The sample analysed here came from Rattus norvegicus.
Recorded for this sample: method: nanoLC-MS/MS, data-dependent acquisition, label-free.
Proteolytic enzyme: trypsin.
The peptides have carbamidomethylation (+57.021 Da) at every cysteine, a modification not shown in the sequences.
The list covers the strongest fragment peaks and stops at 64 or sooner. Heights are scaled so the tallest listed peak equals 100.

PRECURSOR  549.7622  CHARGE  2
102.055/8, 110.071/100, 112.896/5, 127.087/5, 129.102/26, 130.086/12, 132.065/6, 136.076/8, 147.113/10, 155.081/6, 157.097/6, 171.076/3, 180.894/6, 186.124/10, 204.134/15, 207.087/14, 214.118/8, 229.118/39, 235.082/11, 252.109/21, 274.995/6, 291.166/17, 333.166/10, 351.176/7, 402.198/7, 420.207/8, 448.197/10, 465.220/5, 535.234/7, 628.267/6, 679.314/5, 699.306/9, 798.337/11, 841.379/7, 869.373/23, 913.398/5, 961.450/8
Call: HNVNVDESGK
Confidence in the match: 99%
Modifications: none
Molecular formula: C44H71N15O18
Precursor error: -0.3 ppm
Share of listed intensity explained: 65%
Protein's organism: Rattus norvegicus
Measured neutral mass: 1097.510 Da
Specificity: one end was not made by the enzyme
Residues whose order the peaks leave open: none
Peak identities: {"imm. E": 102.055, "imm. H": 110.071, "y1-18": 129.102, "y1-17": 130.086, "y1": 147.113, "y2-18": 186.124, "y2": 204.134, "internal NV": 214.118, "b2-17": 235.082, "b2": 252.109, "y3": 291.166, "b3-18": 333.166, "b3": 351.176, "y4-18": 402.198, "y4": 420.207, "b8(2+)": 448.197, "b4": 465.220, "y5": 535.234, "b6": 679.314, "y9": 961.450}